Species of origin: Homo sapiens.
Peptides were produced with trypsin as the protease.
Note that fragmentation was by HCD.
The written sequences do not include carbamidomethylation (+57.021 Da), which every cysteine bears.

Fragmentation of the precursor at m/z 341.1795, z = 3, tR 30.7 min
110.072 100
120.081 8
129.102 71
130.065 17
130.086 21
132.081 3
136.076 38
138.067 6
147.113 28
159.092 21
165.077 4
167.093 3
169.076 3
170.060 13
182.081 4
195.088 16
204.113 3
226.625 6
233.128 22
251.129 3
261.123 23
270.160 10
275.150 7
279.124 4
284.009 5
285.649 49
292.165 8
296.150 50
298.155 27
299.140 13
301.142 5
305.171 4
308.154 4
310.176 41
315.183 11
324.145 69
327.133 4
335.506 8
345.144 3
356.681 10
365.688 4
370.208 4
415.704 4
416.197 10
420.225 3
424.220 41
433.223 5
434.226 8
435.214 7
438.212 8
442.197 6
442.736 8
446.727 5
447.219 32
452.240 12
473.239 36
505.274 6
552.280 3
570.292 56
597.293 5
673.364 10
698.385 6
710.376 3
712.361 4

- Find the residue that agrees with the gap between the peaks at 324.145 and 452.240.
  The peaks are 128.095 apart, matching lysine (K) with residue mass 128.095.

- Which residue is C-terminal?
  Lysine, K.

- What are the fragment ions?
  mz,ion
147.113,y1
310.176,y2
473.239,y3
570.292,y4
285.649,y4++
698.385,y5
442.736,y6++
324.145,b2
452.240,b3
226.625,b3++
275.150,b4++
712.361,b5
356.681,b5++
438.212,b6++
129.102,y1-H2O
130.086,y1-NH3
292.165,y2-H2O
552.280,y4-H2O
434.226,b3-H2O
435.214,b3-NH3
296.150,a2
335.506,precursor-NH3+++
233.128,int(PY-CO)
261.123,int(PY)
299.140,int(YY-CO)
315.183,int(WK)
327.133,int(YY)
110.072,H immonium
136.076,Y immonium
159.092,W immonium

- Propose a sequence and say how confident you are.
  HWKPYYK
Probability: 0.99

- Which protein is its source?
  Protein HEXIM1 (HEXIM1, O94992), residues 163 to 169.